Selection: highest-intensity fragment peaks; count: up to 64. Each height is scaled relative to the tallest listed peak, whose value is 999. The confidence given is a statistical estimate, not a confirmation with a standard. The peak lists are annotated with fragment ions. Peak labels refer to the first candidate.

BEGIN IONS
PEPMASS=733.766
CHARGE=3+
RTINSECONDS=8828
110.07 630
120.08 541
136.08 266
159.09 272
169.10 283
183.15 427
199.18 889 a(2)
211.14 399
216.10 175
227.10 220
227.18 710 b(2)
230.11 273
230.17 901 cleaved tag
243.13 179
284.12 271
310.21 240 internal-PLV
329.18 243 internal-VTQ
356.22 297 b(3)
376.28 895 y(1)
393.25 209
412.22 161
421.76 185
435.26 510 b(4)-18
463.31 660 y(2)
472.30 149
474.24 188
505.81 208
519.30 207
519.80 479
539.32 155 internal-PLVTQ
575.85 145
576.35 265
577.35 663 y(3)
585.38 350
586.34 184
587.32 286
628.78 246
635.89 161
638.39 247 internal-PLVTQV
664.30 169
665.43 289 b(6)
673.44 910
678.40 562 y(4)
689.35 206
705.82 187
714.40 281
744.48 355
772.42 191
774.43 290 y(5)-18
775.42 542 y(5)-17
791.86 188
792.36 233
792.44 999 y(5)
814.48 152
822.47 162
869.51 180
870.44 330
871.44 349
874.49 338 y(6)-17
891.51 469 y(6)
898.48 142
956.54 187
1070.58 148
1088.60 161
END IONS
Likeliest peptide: LLEPLVTQVTTLVNTNSK[TMT6plex]
Conf.: 99%
Modified residues: a TMT 6/10/11-plex tag on K18; Calculated mass: 2198.2725 Da; Bond coverage: 9 of 17; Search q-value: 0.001; From protein: Catenin alpha 1 (CTNNA1, A0ABI7ZCV9); Precursor neutral mass: 2198.276 Da; Stretches of unproven order: P4-V6, T7-L12

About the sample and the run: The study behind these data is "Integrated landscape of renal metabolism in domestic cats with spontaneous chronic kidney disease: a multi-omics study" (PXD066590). The sample was prepared from Felis catus. Sample details: material: kidney medulla. Protein digestion was performed with trypsin. The instrument in this experiment was Orbitrap Fusion Lumos.